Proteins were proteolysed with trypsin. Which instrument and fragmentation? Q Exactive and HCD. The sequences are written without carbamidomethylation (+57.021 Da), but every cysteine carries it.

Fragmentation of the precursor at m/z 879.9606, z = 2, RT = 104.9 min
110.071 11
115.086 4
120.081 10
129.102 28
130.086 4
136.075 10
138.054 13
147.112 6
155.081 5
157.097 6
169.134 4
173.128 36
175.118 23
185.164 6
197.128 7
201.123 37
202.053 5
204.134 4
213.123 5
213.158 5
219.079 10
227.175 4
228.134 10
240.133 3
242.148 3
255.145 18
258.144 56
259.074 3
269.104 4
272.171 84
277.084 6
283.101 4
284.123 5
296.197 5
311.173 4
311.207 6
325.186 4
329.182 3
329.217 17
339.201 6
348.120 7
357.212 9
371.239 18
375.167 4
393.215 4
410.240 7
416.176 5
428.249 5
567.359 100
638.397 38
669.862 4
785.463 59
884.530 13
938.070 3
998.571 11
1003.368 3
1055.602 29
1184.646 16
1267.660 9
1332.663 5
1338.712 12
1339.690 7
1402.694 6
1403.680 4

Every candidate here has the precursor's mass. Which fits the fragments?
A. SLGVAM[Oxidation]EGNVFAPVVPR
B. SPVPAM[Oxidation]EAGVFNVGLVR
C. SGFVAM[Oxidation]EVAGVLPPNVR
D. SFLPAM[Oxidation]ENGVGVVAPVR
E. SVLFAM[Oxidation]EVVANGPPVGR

Selected: A, SLGVAM[Oxidation]EGNVFAPVVPR. Matched b and y ions per candidate: 14 for A, 1 for B, 1 for C, 2 for D and 1 for E.

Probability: 99%
Explained peaks: {"y1": 175.118, "y2": 272.171, "y3": 371.239, "y5": 567.359, "y6": 638.397, "y7": 785.463, "y8": 884.530, "y9": 998.571, "y10": 1055.602, "y11": 1184.646, "b2": 201.123, "b3": 258.144, "b4": 357.212, "b5": 428.249, "y2-NH3": 255.145, "y13-CH4SO": 1338.712, "b3-H2O": 240.133, "b4-H2O": 339.201, "b5-H2O": 410.240, "a2": 173.128, "a4": 329.217, "GV-CO internal": 129.102, "GV internal": 157.097, "PV-CO internal": 169.134, "PV internal": 197.128, "AM[Oxidation] internal": 219.079, "GVA internal": 228.134, "M[Oxidation]E-H2O internal": 259.074, "M[Oxidation]E internal": 277.084, "PVV internal": 296.197, "AM[Oxidation]E internal": 348.120, "GVAM[Oxidation] internal": 375.167, "imm. F": 120.081}